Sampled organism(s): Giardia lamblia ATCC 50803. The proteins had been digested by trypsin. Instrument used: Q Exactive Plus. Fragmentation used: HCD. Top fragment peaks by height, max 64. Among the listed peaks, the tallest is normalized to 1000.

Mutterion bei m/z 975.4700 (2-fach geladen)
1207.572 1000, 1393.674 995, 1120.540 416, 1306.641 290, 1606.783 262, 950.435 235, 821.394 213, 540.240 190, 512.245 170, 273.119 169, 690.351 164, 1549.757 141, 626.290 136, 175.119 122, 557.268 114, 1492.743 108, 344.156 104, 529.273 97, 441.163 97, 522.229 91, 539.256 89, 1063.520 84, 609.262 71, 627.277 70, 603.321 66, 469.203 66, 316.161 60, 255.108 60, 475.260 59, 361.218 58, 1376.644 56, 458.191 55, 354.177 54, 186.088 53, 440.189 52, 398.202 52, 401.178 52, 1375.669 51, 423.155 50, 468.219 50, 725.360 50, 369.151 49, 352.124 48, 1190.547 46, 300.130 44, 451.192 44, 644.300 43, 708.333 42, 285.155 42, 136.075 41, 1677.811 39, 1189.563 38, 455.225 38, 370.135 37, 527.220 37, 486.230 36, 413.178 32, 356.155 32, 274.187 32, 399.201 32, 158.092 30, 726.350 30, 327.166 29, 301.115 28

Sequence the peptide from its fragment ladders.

A precursor at m/z 975.4700 with charge 2+ means a neutral mass of 1948.925 Da.

Take water plus a proton (19.018) as the start and read the y series from the C-terminus:
y1 175.119: +156.101 = R
y2 274.187: +99.068 = V
y3 361.218: +87.031 = S
y4 475.260: +114.042 = N
y5 603.321: +128.061 = Q
y6 690.351: +87.030 = S
y7 821.394: +131.043 = M
y8 950.435: +129.041 = E
y9 1063.520: +113.085 = L/I
y10 1120.540: +57.020 = G
y11 1207.572: +87.032 = S
y12 1306.641: +99.069 = V
y13 1393.674: +87.033 = S
y14 1492.743: +99.069 = V
y15 1549.757: +57.014 = G
y16 1606.783: +57.026 = G
y17 1677.811: +71.028 = A
From the last y ion up to MH+: 272.12 = a gap that this step does not resolve

b ladder as read from the N-terminus, with a proton (1.007) as the base:
b ion 273.119: +272.112 = a gap that this step does not resolve
b ion 344.156: +71.037 = A
b ion 401.178: +57.022 = G
b ion 557.268: +156.090 = a gap consistent with R, or G + V
b ion 644.300: +87.032 = S

Result: {272.112}AGGVSVSGLEMSQNSVR, incomplete where a mass is shown. L is written for L/I.

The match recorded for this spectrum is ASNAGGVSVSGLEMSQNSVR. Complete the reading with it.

ASN accounts for the 272.112 gap (calc. 272.112).
The whole peptide comes to 1948.927 Da, against 1948.925 measured.

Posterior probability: 99%
Peak annotations: 1207.572 y11; 1393.674 y13; 1120.540 y10; 1306.641 y12; 1606.783 y16; 950.435 y8; 821.394 y7; 540.240 b7-NH3; 273.119 b3; 690.351 y6; 1549.757 y15; 626.290 b8-H2O; 175.119 y1; 557.268 b7; 1492.743 y14; 344.156 b4; 529.273 a7; 539.256 b7-H2O; 1063.520 y9; 627.277 b8-NH3; 603.321 y5; 316.161 a4; 255.108 b3-H2O; 475.260 y4; 361.218 y3; 1376.644 y13-NH3; 186.088 int(NA); 440.189 b6-H2O; 401.178 b5; 1375.669 y13-H2O; 725.360 b9-H2O; 1190.547 y11-NH3; 300.130 int(NAGG); 644.300 b8; 285.155 int(AGGV); 1677.811 y17; 1189.563 y11-H2O; 274.187 y2; 158.092 y1-NH3